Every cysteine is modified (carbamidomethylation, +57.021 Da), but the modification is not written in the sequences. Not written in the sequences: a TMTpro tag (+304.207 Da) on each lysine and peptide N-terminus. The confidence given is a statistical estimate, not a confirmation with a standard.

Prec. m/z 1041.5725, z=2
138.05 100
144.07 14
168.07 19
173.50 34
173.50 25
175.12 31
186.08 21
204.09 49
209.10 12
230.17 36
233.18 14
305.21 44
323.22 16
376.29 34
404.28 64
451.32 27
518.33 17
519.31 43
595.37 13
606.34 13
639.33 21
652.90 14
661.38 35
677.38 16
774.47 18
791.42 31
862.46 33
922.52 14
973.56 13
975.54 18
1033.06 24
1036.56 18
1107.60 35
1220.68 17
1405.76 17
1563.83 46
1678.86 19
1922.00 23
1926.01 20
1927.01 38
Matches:
  VDSANALANGLIAGGHAAR: 99%
Modified residues: only the fixed ones | Elemental formula: C82[13C]7H149N27[15N]2O28 | Mass error: +0.1 ppm | Bond coverage: 11 of 18 | From protein: Spectrin beta chain, non-erythrocytic 2 (Sptbn2, Q9QWN8) | Precursor neutral mass: 2081.130 Da
Interpreted peaks: {"b1": 404.28, "y17": 1563.83, "intact tag": 305.21, "b2": 519.31, "y12": 1107.60, "a1": 376.29, "b6": 862.46, "b5": 791.42, "y1": 175.12, "prec-NH3^2": 1033.06, "y7": 639.33, "y18": 1678.86, "b7": 975.54, "y11": 1036.56, "y15": 1405.76, "y13": 1220.68, "b4": 677.38, "y10": 922.52, "b3": 606.34, "internal HA": 209.10}

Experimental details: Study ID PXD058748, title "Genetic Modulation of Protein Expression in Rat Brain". Source species: Rattus norvegicus. The sample: material: whole brain. Digestion was done with trypsin. Mass spectrometer Orbitrap Fusion, fragmentation HCD.